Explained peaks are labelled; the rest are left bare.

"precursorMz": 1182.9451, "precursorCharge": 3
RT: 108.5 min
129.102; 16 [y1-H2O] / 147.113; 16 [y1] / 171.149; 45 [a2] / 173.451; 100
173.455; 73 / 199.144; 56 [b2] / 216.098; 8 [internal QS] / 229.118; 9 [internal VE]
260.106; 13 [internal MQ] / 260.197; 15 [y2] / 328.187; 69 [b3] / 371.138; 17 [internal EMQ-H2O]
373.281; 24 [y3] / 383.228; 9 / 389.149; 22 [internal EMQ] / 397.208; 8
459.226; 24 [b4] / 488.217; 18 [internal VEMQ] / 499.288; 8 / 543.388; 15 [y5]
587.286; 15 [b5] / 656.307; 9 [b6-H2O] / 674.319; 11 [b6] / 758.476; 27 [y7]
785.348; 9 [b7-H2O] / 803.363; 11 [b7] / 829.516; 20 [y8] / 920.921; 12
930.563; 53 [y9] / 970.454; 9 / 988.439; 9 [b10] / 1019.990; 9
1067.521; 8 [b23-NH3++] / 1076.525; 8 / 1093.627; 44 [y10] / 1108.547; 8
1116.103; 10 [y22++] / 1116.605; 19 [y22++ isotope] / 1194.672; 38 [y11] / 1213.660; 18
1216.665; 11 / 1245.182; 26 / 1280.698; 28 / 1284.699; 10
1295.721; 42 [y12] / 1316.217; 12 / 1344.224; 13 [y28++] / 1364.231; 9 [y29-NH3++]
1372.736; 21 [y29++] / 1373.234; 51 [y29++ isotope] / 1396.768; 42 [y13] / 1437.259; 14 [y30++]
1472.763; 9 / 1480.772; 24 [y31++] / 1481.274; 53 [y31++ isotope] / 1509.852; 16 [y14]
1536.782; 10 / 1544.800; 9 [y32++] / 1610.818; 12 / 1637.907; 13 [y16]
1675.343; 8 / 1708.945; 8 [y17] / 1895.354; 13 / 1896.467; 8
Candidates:
  VVEMQSEGGAAGTVHGSLQAGALTTTYTASQGLLLK - 0.99
Elemental formula: C152H252N42O53S; Error: +2.8 ppm; Intensity explained: 70%; Order not shown by the fragments: G9-A10, A11-V14, H15-Q19, G21-A22, S30-Q31, G32-L33

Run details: Species listed for the study: Sulfurospirillum multivorans and Sulfurospirillum cavolei NBRC 109482. Recorded for this sample: material: cells; extract: crude extract, short SDS gel cleanup. The enzyme used for digestion was trypsin. MS/MS on Orbitrap Fusion, fragmentation by HCD.